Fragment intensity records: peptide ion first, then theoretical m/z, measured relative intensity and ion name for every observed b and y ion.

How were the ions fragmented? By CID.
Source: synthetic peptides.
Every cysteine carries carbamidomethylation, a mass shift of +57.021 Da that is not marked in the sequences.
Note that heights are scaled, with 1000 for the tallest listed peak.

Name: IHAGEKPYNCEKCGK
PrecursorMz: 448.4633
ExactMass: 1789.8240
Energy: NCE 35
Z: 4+
peaks:
  251.150: 210  # b2+
  322.187: 40  # b3+
  364.165: 20  # y3+
  385.836: 300  # y9+++
  428.534: 60  # y10+++
  490.555: 100  # y12+++
  492.260: 20  # y4+
  505.756: 10  # b9++
  508.251: 100  # b5+
  514.234: 1000  # y13+++
  529.723: 50  # y8++
  548.913: 10  # b14+++
  559.921: 530  # y14+++
  578.250: 420  # y9++
  636.346: 30  # b6+
  642.297: 20  # y10++
  706.818: 30  # y11++
  735.329: 20  # y12++
  770.848: 10  # y13++

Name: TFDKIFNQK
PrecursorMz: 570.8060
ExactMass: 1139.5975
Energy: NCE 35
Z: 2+
peaks:
  246.626: 25  # b4++
  249.123: 250  # b2+
  275.171: 50  # y2+
  364.150: 300  # b3+
  376.703: 50  # b6++
  389.214: 375  # y3+
  446.748: 700  # y7++
  492.245: 200  # b4+
  497.753: 100  # b8++
  520.282: 375  # y8++
  536.283: 1000  # y4+
  605.329: 450  # b5+
  649.367: 875  # y5+
  752.398: 275  # b6+
  777.462: 450  # y6+
  866.441: 100  # b7+
  892.489: 925  # y7+
  994.499: 225  # b8+

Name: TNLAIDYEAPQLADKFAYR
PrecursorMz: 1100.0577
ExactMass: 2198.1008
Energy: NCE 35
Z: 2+
peaks:
  329.182: 10  # b3+
  400.219: 40  # b4+
  409.219: 20  # y3+
  513.303: 20  # b5+
  556.288: 60  # y4+
  604.825: 30  # y10++
  628.330: 40  # b6+
  640.343: 30  # y11++
  684.383: 280  # y5+
  704.865: 20  # y12++
  786.396: 160  # y13++
  791.393: 20  # b7+
  799.410: 90  # y6+
  843.910: 70  # y14++
  870.447: 110  # y7+
  900.452: 90  # y15++
  920.436: 50  # b8+
  935.970: 110  # y16++
  983.531: 80  # y8+
  991.473: 100  # b9+
  992.512: 120  # y17++
  1013.002: 20  # b18++
  1049.534: 20  # y18++
  1111.589: 20  # y9+
  1208.642: 1000  # y10+
  1216.584: 10  # b11+
  1279.679: 570  # y11+
  1329.668: 30  # b12+
  1400.706: 20  # b13+
  1408.722: 230  # y12+
  1515.733: 40  # b14+
  1571.785: 340  # y13+
  1686.812: 290  # y14+
  1790.896: 30  # b16+
  1799.896: 90  # y15+
  1861.933: 20  # b17+
  1870.933: 30  # y16+

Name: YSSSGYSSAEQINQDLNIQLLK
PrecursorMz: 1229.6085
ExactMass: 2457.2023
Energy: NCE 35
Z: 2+
peaks:
  373.281: 40  # y3+
  482.188: 20  # b5+
  501.340: 200  # y4+
  614.424: 110  # y5+
  645.251: 40  # b6+
  656.385: 20  # y11++
  728.466: 220  # y6+
  732.284: 30  # b7+
  784.936: 20  # y13++
  819.316: 60  # b8+
  820.454: 30  # y14++
  841.551: 220  # y7+
  890.353: 50  # b9+
  907.486: 10  # y16++
  956.578: 310  # y8+
  989.018: 30  # y17++
  1017.529: 250  # y18++
  1019.395: 100  # b10+
  1061.045: 120  # y19++
  1084.636: 160  # y9+
  1104.561: 140  # y20++
  1147.454: 160  # b11+
  1148.077: 120  # y21++
  1198.679: 1000  # y10+
  1260.538: 200  # b12+
  1311.763: 370  # y11+
  1374.581: 70  # b13+
  1439.822: 330  # y12+
  1502.639: 80  # b14+
  1568.864: 220  # y13+
  1617.666: 100  # b15+
  1639.901: 120  # y14+
  1726.933: 160  # y15+
  1730.750: 60  # b16+
  1813.965: 190  # y16+
  1844.793: 50  # b17+
  1957.877: 90  # b18+
  1977.029: 20  # y17+

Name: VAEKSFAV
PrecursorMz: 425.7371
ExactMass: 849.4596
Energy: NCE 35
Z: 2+
peaks:
  171.113: 330  # b2+
  189.123: 60  # y2+
  300.155: 50  # b3+
  331.679: 10  # b6++
  336.192: 20  # y3+
  340.684: 10  # y6++
  367.198: 160  # b7++
  376.203: 20  # y7++
  515.282: 20  # b5+
  551.319: 130  # y5+
  662.351: 120  # b6+
  680.361: 1000  # y6+
  733.388: 630  # b7+
  751.398: 230  # y7+

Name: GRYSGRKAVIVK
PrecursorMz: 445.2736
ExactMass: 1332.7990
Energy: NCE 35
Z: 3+
peaks:
  147.113: 40  # y1+
  246.181: 20  # y2+
  339.178: 40  # b6++
  359.265: 10  # y3+
  403.225: 10  # b7++
  488.278: 50  # b9++
  529.371: 10  # y5+
  544.820: 210  # b10++
  560.846: 30  # y10++
  594.354: 1000  # b11++

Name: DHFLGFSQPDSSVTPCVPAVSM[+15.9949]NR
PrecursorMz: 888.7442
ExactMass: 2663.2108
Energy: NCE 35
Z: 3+
peaks:
  359.171: 20  # b6++
  395.697: 80  # y7++
  400.162: 40  # b3+
  436.197: 20  # y3+
  445.232: 30  # y8++
  466.717: 10  # b8++
  513.246: 40  # b4+
  515.243: 30  # b9++
  523.229: 140  # y4+
  525.247: 30  # y9++
  570.267: 40  # b5+
  572.757: 30  # b10++
  573.773: 750  # y10++
  616.273: 50  # b11++
  622.298: 80  # y5+
  624.297: 330  # y11++
  659.789: 40  # b12++
  673.831: 40  # y12++
  693.335: 80  # y6+
  709.323: 130  # b13++
  717.336: 140  # b6+
  759.847: 570  # b14++
  760.863: 190  # y14++
  790.388: 1000  # y7+
  804.367: 80  # b7+
  808.373: 80  # b15++
  818.377: 60  # y15++
  866.903: 430  # y16++
  930.933: 80  # y17++
  932.426: 260  # b8+
  937.923: 590  # b17++
  974.449: 90  # y18++
  986.449: 60  # b18++
  1021.967: 60  # b19++
  1029.479: 30  # b9+
  1047.983: 60  # y19++
  1049.487: 110  # y9+
  1071.502: 200  # b20++
  1076.494: 60  # y20++
  1115.018: 50  # b21++
  1144.506: 50  # b10+
  1146.539: 750  # y10+
  1188.535: 40  # b22++
  1206.570: 30  # y22++
  1231.538: 40  # b11+
  1245.557: 40  # b23++
  1247.587: 230  # y11+
  1318.570: 20  # b12+
  1346.656: 20  # y12+
  1417.638: 120  # b13+
  1518.686: 210  # b14+
  1520.720: 80  # y14+
  1874.838: 20  # b17+

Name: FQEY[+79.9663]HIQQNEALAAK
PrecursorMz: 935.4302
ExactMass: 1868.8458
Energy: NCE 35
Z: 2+
peaks:
  276.134: 80  # b2+
  289.187: 180  # y3+
  358.701: 30  # y7++
  402.271: 170  # y4+
  405.177: 50  # b3+
  473.308: 150  # y5+
  486.759: 50  # y9++
  513.708: 30  # b7++
  543.301: 40  # y10++
  577.737: 50  # b8++
  602.351: 130  # y6+
  611.831: 50  # y11++
  634.758: 110  # b9++
  648.207: 270  # b4+
  699.280: 220  # b10++
  716.394: 390  # y7+
  733.345: 390  # y12++
  734.798: 420  # b11++
  785.265: 490  # b5+
  791.340: 270  # b12++
  797.867: 310  # y13++
  826.859: 350  # b13++
  844.452: 570  # y8+
  862.377: 240  # b14++
  898.349: 1000  # b6+
  972.511: 970  # y9+
  1026.408: 520  # b7+
  1085.595: 470  # y10+
  1154.467: 380  # b8+
  1222.654: 640  # y11+
  1268.510: 140  # b9+
  1397.552: 260  # b10+
  1465.683: 80  # y12+
  1468.589: 220  # b11+
  1581.673: 330  # b12+
  1594.726: 40  # y13+
  1652.710: 250  # b13+
  1723.748: 130  # b14+

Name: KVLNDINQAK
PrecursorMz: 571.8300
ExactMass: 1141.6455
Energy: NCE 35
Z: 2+
peaks:
  218.150: 50  # y2+
  228.171: 80  # b2+
  341.255: 70  # b3+
  342.208: 20  # b6++
  346.208: 30  # y3+
  399.229: 30  # b7++
  455.298: 30  # b4+
  458.248: 10  # y8++
  460.251: 150  # y4+
  463.259: 50  # b8++
  498.777: 20  # b9++
  507.783: 20  # y9++
  573.336: 100  # y5+
  683.409: 100  # b6+
  688.362: 220  # y6+
  797.452: 60  # b7+
  802.405: 430  # y7+
  915.489: 1000  # y8+
  925.510: 90  # b8+
  996.547: 150  # b9+
  1014.558: 500  # y9+